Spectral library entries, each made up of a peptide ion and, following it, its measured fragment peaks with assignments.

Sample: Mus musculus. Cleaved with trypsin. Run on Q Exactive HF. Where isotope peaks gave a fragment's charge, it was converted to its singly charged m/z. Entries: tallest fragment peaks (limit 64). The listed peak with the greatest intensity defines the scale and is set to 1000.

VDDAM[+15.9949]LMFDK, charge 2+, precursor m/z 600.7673
pico 147.113 intens. 110 = y1+
pico 148.911 intens. 47
pico 149.023 intens. 92
pico 169.097 intens. 378
pico 175.118 intens. 66
pico 177.362 intens. 52
pico 185.092 intens. 64
pico 187.108 intens. 572 = a2+
pico 207.113 intens. 142
pico 215.103 intens. 490 = b2+
pico 235.108 intens. 111
pico 240.098 intens. 73
pico 242.149 intens. 64
pico 247.145 intens. 70
pico 255.668 intens. 60
pico 260.196 intens. 73
pico 261.125 intens. 68 = M[+15.9949]L internal
pico 262.140 intens. 204 = y2+
pico 304.679 intens. 81
pico 330.129 intens. 271 = b3+
pico 334.106 intens. 220 = DAM[+15.9949] internal
pico 355.161 intens. 72
pico 407.928 intens. 68
pico 409.208 intens. 438 = y3+
pico 445.278 intens. 71
pico 471.770 intens. 136
pico 480.211 intens. 102
pico 534.282 intens. 124
pico 540.249 intens. 607 = y4+
pico 540.650 intens. 75
pico 547.256 intens. 130
pico 569.330 intens. 325
pico 582.456 intens. 79
pico 598.365 intens. 78
pico 653.334 intens. 258 = y5+
pico 695.420 intens. 1000
pico 781.538 intens. 88
pico 800.369 intens. 438 = y6+
pico 817.894 intens. 92
pico 871.407 intens. 162 = y7+
pico 922.433 intens. 214 = y8-CH4SO+
pico 986.431 intens. 710 = y8+
pico 1037.460 intens. 767 = y9-CH4SO+
pico 1101.463 intens. 889 = y9+
pico 1120.582 intens. 86
pico 1156.024 intens. 95
pico 1156.953 intens. 137
pico 1227.816 intens. 94
Confidence: almost certain, 99%

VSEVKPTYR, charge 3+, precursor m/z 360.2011
pico 147.113 intens. 11
pico 159.113 intens. 57 = a2+
pico 171.077 intens. 17
pico 175.119 intens. 183 = y1+
pico 187.108 intens. 22 = b2+
pico 189.087 intens. 98 = SE-CO internal
pico 194.103 intens. 56
pico 199.181 intens. 20
pico 201.124 intens. 23
pico 217.082 intens. 214 = SE internal
pico 228.171 intens. 65 = VK internal
pico 253.167 intens. 36
pico 270.193 intens. 20
pico 273.120 intens. 11
pico 290.146 intens. 47
pico 291.672 intens. 12
pico 316.151 intens. 25 = b3+
pico 323.172 intens. 18
pico 324.180 intens. 20 = y5-NH3++
pico 332.177 intens. 45
pico 370.173 intens. 13
pico 377.696 intens. 16
pico 386.216 intens. 34
pico 387.199 intens. 285
pico 399.237 intens. 28
pico 439.231 intens. 29 = y3+
pico 494.230 intens. 17
pico 500.284 intens. 113
pico 504.298 intens. 23
pico 518.274 intens. 28 = y4-H2O+
pico 519.257 intens. 10 = y4-NH3+
pico 528.279 intens. 250
pico 536.284 intens. 1000 = y4+
pico 550.260 intens. 11
pico 607.313 intens. 11
pico 664.381 intens. 277 = y5+
pico 691.340 intens. 16
pico 763.448 intens. 236 = y6+
pico 851.438 intens. 29
pico 874.480 intens. 106 = y7-H2O+
pico 961.517 intens. 17 = y8-H2O+
pico 979.524 intens. 460 = y8+
Confidence: almost certain, 99%

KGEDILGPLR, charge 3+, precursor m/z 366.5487
pico 145.101 intens. 13
pico 147.044 intens. 10
pico 147.113 intens. 58
pico 149.024 intens. 13
pico 155.047 intens. 15
pico 155.082 intens. 61 = GP internal
pico 158.093 intens. 14 = y1-NH3+
pico 175.119 intens. 211 = y1+
pico 183.078 intens. 10
pico 183.113 intens. 17
pico 183.150 intens. 11 = PL-CO internal
pico 185.081 intens. 12
pico 193.132 intens. 73 = y3++
pico 195.099 intens. 129
pico 197.165 intens. 14
pico 200.139 intens. 13
pico 201.123 intens. 20
pico 203.091 intens. 56
pico 211.145 intens. 11 = PL internal
pico 212.103 intens. 77
pico 221.641 intens. 17 = y4++
pico 228.133 intens. 10
pico 233.165 intens. 19
pico 244.165 intens. 11
pico 245.115 intens. 71
pico 258.145 intens. 23
pico 260.197 intens. 79
pico 288.203 intens. 121 = y2+
pico 297.156 intens. 20 = b3-H2O+
pico 298.187 intens. 80
pico 302.098 intens. 16 = GED internal
pico 315.166 intens. 89 = b3+
pico 325.187 intens. 92
pico 331.138 intens. 46
pico 373.281 intens. 14
pico 384.188 intens. 114
pico 385.255 intens. 196 = y3+
pico 412.183 intens. 60 = b4-H2O+
pico 425.250 intens. 73 = y4-NH3+
pico 430.193 intens. 394 = b4+
pico 436.260 intens. 11
pico 438.271 intens. 15
pico 442.277 intens. 1000 = y4+
pico 458.308 intens. 26
pico 473.307 intens. 12
pico 487.323 intens. 52
pico 515.283 intens. 116 = a5+
pico 525.267 intens. 30 = b5-H2O+
pico 543.277 intens. 436 = b5+
pico 555.361 intens. 171 = y5+
pico 584.375 intens. 411
pico 606.326 intens. 12
pico 612.854 intens. 12
pico 620.377 intens. 50
pico 659.718 intens. 10
pico 681.843 intens. 10
pico 729.731 intens. 12
pico 857.383 intens. 12
pico 1105.594 intens. 13
Confidence: almost certain, 99%